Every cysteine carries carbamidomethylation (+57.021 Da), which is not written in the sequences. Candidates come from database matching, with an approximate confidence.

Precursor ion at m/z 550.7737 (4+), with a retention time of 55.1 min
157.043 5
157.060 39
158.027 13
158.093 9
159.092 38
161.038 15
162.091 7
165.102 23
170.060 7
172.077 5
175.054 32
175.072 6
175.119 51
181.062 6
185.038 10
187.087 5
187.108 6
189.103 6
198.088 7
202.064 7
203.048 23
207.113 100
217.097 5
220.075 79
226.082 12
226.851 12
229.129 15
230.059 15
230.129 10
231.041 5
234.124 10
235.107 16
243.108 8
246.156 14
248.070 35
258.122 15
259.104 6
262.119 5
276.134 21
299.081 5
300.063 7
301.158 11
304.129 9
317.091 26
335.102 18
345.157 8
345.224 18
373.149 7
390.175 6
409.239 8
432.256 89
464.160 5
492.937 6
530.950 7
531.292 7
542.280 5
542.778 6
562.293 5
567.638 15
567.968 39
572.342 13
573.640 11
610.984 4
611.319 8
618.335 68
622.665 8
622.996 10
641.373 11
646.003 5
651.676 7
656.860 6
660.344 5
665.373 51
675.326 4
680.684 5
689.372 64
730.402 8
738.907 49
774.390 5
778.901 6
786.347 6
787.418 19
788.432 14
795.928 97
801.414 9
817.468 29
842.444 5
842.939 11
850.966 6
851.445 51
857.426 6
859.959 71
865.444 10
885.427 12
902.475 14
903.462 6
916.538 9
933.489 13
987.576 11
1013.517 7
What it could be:
  CSSFQNFGERAVKAWSVAR 99%
Modifications: only the fixed ones; Formula: C96H146N30O28S; Theoretical neutral mass: 2199.0644 Da; Precursor error: +0.6 ppm; Explained intensity: 73%; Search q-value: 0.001; Neutral mass: 2199.066 Da; Residues whose order the peaks leave open: G8-E9
Fragment annotation:
  207.113 int SF-CO
  795.928 y14(2+)
  432.256 y4
  220.075 a2
  859.959 y15(2+)
  618.335 y5
  689.372 y6
  665.373 y12(2+)
  175.119 y1
  851.445 y15-NH3(2+)
  738.907 y13(2+)
  157.060 int SS-H2O
  159.092 imm W
  248.070 b2
  817.468 y7
  317.091 b3-H2O
  276.134 int FQ
  787.418 y14-NH3(2+)
  335.102 b3
  345.224 y3
  235.107 int SF
  258.122 int AW
  229.129 y2-NH3
  230.059 b2-H2O
  246.156 y2
  572.342 y10(2+)
  933.489 y16(2+)
  573.640 y15(3+)
  987.576 y9
  301.158 y5-NH3(2+)
  622.996 y16(3+)+i
  230.129 int AW-CO
  234.124 int NF-CO
  158.093 y1-NH3
  916.538 y8
  409.239 y7(2+)
  345.157 int AWS
  243.108 int QN
  622.665 y16(3+)
  530.950 y14(3+)
  651.676 y17(3+)
  175.072 int SS
  492.937 y13(3+)
  656.860 y12-NH3(2+)
  390.175 int FQN
  187.108 int SV
  464.160 b4-H2O
  262.119 int NF
  217.097 int SF-H2O
  680.684 y18(3+)

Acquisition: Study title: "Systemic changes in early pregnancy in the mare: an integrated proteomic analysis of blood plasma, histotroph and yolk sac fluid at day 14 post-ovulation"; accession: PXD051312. The origin of the sample is Equus caballus. Sample conditions: health: non-pregnant; time: day 14 post-ovulation. The digestion used trypsin. Ion dissociation was performed by HCD.